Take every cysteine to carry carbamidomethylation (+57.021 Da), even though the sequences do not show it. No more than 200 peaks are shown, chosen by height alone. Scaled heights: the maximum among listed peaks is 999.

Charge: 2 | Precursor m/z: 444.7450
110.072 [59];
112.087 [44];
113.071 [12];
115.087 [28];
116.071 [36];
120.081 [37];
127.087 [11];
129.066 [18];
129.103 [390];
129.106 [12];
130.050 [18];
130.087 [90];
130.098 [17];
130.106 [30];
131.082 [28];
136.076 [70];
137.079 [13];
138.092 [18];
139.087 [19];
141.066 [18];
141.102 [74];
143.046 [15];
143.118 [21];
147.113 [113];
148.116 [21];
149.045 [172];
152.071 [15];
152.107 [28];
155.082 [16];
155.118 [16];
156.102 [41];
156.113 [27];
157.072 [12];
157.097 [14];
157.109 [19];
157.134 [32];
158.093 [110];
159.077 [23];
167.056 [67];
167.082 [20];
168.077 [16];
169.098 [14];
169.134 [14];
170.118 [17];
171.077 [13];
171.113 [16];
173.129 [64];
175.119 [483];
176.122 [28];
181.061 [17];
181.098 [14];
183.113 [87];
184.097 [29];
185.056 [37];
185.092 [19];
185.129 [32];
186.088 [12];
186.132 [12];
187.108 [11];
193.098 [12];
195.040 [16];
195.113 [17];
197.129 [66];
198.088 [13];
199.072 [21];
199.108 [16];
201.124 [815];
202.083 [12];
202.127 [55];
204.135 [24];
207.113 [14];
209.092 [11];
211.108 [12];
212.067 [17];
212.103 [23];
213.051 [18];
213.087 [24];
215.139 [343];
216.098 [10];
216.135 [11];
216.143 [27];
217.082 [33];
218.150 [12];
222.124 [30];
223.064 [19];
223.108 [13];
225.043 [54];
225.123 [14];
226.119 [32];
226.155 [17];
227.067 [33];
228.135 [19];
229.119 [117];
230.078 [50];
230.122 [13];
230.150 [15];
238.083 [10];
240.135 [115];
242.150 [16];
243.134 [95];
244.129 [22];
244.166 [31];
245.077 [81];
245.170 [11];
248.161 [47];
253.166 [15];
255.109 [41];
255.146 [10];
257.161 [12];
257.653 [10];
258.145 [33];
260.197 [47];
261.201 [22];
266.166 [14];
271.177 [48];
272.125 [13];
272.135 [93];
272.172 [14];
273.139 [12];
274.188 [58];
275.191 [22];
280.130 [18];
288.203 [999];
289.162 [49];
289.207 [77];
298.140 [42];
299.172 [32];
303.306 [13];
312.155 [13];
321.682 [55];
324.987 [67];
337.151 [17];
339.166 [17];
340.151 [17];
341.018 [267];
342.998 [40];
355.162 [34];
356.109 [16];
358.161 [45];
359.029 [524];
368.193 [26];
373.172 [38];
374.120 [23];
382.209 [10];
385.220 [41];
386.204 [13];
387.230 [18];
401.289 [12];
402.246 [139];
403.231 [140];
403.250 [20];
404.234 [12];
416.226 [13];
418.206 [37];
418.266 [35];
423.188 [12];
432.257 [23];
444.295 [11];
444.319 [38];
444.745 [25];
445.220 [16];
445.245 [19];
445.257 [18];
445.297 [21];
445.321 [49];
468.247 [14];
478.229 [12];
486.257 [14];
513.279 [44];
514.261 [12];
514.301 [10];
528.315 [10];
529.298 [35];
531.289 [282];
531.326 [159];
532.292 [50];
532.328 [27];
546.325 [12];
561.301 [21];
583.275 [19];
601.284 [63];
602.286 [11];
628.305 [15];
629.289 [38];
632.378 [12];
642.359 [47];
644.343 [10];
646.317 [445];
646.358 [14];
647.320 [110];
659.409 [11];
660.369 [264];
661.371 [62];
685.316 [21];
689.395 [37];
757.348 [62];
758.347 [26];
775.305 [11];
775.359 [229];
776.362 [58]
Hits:
1) DLEKDIR (prob. 90%)
Formula: C37H65N11O14; Theoretical neutral mass: 887.4712 Da; Mass error: +4.7 ppm; Intensity explained: 36%; Bond coverage: 6 of 6; Precursor neutral mass: 887.475 Da; Order not fixed by the main ion series: none
Identified fragments:
y2	288.203
a2	201.124
y1	175.119
y5	660.369
y4	531.326
y3	403.231
b2	229.119
y1-NH3	158.093
y2 isotope	289.207
b5	601.284
y5 isotope	661.371
a2 isotope	202.127
y5-H2O 2+	321.682
y2-NH3	271.177
y5-H2O	642.359
b3	358.161
imm. R-NH3	112.087
y3-H2O	385.220
int(EKD)	373.172
int(EKD-H2O)	355.162
y1 isotope	176.122
y4 isotope	532.328
p 2+	444.745
y1-H2O	157.109
p 2+ isotope	445.245
b5-H2O	583.275
y6 2+	387.230
b3-H2O	340.151
y4 2+	266.166
b4	486.257
b4-H2O	468.247
b2 isotope	230.122
y3-NH3	386.204
y4-H2O 2+	257.161
b2-H2O	211.108
y3 isotope	404.234
b5 isotope	602.286
y4-NH3	514.301
y4-NH3 2+	257.653

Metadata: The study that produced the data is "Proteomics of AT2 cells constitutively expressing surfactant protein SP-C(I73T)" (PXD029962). Sample from Mus musculus. The sample: strain: C57BL/6J; material: isolated lung alveolar type 2 cells; genotype: Sftpc I73T knock-in (I73T/CreERT). Digestion was done with trypsin. The instrument was Q Exactive HF, and the fragmentation method was HCD.